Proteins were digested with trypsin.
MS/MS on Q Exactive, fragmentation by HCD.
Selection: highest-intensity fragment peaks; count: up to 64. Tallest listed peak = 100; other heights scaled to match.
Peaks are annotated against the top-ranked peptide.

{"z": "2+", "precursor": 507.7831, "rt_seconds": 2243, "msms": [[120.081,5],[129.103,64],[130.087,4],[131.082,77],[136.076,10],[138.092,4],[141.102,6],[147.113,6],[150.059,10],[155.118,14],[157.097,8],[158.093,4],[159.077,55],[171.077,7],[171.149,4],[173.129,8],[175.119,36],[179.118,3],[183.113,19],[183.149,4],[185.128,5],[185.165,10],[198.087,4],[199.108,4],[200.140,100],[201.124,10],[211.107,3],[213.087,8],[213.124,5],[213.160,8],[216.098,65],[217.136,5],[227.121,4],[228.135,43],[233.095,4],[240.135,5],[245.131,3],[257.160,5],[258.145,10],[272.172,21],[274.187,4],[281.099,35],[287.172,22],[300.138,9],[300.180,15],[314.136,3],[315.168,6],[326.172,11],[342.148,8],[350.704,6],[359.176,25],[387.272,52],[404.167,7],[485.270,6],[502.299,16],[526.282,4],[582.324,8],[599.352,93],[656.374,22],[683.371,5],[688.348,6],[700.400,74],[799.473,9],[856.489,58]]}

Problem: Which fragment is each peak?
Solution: {"y1": 175.119, "y2": 274.187, "y3": 387.272, "y4": 502.299, "y5": 599.352, "y5^2+": 300.180, "y6": 700.400, "y6^2+": 350.704, "y7": 799.473, "y8": 856.489, "b2": 159.077, "b3": 216.098, "b4": 315.168, "y1-NH3": 158.093, "y2-NH3": 257.160, "y4-NH3": 485.270, "y5-NH3": 582.324, "y6-NH3": 683.371, "b3-H2O": 198.087, "a2": 131.082, "a4": 287.172, "internal GV-CO": 129.103, "internal GV": 157.097, "internal VT-CO": 173.129, "internal VT-H2O": 183.113, "internal LV-CO": 185.165, "internal TP": 199.108, "internal VT": 201.124, "internal PD": 213.087, "internal LV": 213.160, "internal AGV": 228.135, "internal GVT-H2O": 240.135, "internal GVT": 258.145, "internal TPD": 314.136, "internal PDL": 326.172}

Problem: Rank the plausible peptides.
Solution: SAGVTPDLVR (confidence 99%)

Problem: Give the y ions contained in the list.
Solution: y1, y2, y3, y4, y5, y6, y7 and y8.